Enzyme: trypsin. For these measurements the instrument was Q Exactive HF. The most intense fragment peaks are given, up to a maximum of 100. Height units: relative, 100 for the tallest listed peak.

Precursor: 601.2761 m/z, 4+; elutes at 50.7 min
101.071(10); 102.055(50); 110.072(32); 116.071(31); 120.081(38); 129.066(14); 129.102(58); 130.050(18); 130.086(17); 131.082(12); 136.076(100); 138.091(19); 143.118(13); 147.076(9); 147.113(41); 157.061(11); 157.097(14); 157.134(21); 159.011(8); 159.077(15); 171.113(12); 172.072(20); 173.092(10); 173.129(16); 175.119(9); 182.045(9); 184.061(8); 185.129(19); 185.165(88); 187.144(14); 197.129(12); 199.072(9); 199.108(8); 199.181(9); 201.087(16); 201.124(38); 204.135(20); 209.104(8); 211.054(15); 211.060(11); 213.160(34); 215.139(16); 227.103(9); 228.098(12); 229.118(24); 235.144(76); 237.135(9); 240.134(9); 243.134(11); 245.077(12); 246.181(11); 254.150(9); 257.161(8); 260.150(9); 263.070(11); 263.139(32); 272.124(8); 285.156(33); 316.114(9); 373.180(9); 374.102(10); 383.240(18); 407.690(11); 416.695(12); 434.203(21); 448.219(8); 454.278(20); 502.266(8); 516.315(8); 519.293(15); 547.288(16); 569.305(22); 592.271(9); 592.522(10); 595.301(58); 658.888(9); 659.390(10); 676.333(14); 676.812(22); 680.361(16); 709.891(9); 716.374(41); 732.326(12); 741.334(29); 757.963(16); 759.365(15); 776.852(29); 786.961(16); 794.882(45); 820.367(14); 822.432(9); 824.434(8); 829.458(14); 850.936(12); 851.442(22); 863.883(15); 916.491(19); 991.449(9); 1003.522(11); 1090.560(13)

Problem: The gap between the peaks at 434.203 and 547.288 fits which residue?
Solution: The observed gap, 113.085, agrees with the residue mass of leucine or isoleucine (L/I), 113.084.

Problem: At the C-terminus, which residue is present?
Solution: Lysine, i.e. K.

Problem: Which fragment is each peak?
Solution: 147.113 y1, 246.181 y2, 383.240 y3, 454.278 y4, 569.305 y5, 285.156 y5^2+, 716.374 y6, 829.458 y7, 916.491 y8, 1003.522 y9, 502.266 y9^2+, 1090.560 y10, 676.812 y12^2+, 741.334 y13^2+, 776.852 y14^2+, 820.367 y15^2+, 863.883 y16^2+, 263.139 b2, 434.203 b4, 547.288 b5, 676.333 b6, 129.102 y1-H2O, 130.086 y1-NH3, 732.326 y13-H2O^2+, 235.144 a2, 519.293 a5, 316.114 internal AED, 102.055 Imm-E, 110.072 Imm-H, 120.081 Imm-F, 136.076 Imm-Y

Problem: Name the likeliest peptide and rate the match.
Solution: YVNGLESSAEDM(+15.99)SSSLFDAHVK (prob. 0.99)

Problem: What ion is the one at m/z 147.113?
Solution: The ion observed at m/z 147.113 is y1. It represents the last residue (K), charge 1+.

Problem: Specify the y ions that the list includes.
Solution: y1, y2, y3, y4, y5, y6, y7, y8, y9, y10, y12, y13, y14, y15 and y16.

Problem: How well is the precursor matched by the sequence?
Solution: Theoretical m/z 601.2759; mass error +0.4 ppm.

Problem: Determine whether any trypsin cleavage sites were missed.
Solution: No missed sites.